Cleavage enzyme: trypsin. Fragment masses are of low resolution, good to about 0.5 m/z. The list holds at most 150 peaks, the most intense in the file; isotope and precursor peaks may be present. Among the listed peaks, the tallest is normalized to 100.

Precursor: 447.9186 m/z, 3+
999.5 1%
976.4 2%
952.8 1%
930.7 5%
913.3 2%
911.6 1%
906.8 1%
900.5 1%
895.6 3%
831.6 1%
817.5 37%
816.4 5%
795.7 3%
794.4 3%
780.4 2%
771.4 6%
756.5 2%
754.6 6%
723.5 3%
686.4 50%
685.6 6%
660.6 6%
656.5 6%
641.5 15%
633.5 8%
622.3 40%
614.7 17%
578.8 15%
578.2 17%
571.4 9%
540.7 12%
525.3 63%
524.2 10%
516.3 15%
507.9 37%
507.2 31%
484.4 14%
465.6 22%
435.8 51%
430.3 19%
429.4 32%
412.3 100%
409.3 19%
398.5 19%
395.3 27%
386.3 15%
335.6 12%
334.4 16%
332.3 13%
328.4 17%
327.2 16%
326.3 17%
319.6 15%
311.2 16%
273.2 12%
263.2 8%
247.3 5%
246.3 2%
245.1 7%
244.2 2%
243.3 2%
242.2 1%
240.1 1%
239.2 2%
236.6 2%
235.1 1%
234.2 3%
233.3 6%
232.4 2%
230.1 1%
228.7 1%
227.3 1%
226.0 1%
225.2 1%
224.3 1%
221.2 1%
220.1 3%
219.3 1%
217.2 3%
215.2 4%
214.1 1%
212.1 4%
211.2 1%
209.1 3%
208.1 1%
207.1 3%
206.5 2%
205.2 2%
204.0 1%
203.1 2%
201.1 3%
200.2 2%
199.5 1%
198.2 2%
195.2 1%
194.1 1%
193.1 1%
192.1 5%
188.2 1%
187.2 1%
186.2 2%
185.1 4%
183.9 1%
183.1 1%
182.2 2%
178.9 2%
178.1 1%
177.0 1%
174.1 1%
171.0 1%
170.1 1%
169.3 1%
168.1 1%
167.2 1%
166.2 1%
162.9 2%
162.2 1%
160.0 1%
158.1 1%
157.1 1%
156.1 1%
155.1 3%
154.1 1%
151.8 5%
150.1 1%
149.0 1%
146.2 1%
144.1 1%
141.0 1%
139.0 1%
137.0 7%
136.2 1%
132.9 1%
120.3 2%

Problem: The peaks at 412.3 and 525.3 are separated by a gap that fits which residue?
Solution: Peak-to-peak difference 113.0; matches leucine or isoleucine (L/I), residue mass 113.1.

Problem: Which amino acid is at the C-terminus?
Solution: Lysine, symbol K.

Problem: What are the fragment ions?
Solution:
y1 +K[Label:13C(6)15N(2)] 155.1
y2 +G 212.1
y3 +V 311.2
y4 +T 412.3
y5 +L 525.3
y5(2+) 263.2
y6 +M 656.5
y7 +D 771.4
y7(2+) 386.3
y8(2+) +S 429.4
b4 484.4
b5 +S 571.4
b6 +D 686.4
b7 +M 817.5
b7(2+) 409.3
b8(2+) +L 465.6
b9(2+) +T 516.3
y4-NH3 395.3

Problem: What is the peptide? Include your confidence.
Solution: K[Label:13C(6)15N(2)]FTVSDMLTVGK[Label:13C(6)15N(2)]
Est. probability: 98%

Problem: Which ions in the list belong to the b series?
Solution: b4, b5, b6, b7, b8 and b9.

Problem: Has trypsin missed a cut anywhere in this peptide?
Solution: There are none.

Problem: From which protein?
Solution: Uncharacterized protein (NWMN_1323, A0A0H3K8I5), residues 24 to 35.

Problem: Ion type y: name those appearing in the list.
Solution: y1, y2, y3, y4, y5, y6, y7 and y8.